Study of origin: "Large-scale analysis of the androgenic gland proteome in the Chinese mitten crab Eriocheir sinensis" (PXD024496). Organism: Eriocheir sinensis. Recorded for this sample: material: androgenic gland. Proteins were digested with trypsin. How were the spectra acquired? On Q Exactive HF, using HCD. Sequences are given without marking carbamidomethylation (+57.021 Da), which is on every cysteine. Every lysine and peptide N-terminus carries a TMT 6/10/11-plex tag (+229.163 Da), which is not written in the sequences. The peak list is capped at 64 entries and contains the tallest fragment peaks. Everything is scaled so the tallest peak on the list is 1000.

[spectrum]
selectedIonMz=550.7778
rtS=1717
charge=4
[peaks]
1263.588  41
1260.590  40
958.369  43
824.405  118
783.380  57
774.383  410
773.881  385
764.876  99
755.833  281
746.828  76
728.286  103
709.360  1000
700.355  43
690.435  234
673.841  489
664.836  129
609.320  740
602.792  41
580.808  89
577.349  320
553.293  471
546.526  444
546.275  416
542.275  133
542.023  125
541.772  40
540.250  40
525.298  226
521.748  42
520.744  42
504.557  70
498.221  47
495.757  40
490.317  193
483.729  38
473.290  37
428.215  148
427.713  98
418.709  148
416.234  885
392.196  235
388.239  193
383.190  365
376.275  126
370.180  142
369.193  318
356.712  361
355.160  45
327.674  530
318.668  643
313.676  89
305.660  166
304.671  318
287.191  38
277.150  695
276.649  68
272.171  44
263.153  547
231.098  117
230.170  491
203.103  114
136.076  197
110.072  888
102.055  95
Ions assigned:
102.055 imm(E)
110.072 imm(H)
136.076 imm(Y)
203.103 internal-TE-CO
230.170 cleaved tag
231.098 internal-TE
277.150 b3²⁺
287.191 b1
318.668 b4-H2O²⁺
327.674 b4²⁺
376.275 y1
383.190 b5-H2O²⁺
388.239 a2
392.196 b5²⁺
416.234 b2
418.709 b6-H2O²⁺
427.713 b6²⁺
473.290 y2-NH3
490.317 y2
495.757 y6²⁺
520.744 b8²⁺
525.298 a3
540.250 b9-H2O²⁺
546.275 precursor-H2O⁴⁺
546.526 precursor-NH3⁴⁺
553.293 b3
577.349 y3
580.808 y8²⁺
609.320 y9²⁺
664.836 y10-H2O²⁺
673.841 y10²⁺
690.435 y4
700.355 y11-H2O²⁺
709.360 y11²⁺
746.828 b12-H2O²⁺
755.833 b12²⁺
764.876 y12-H2O²⁺
773.881 y12²⁺
774.383 y12²⁺ isotope
783.380 b5
824.405 y13²⁺
Leading candidate: GEHTEAEGGIYDISNK plus a sodium ion in place of a proton (+21.982 Da), site not determined
Posterior probability: 0.90
Close rivals: none close
Protein match: Arginine kinase (Q9NH48) | Precursor neutral mass: 2199.082 Da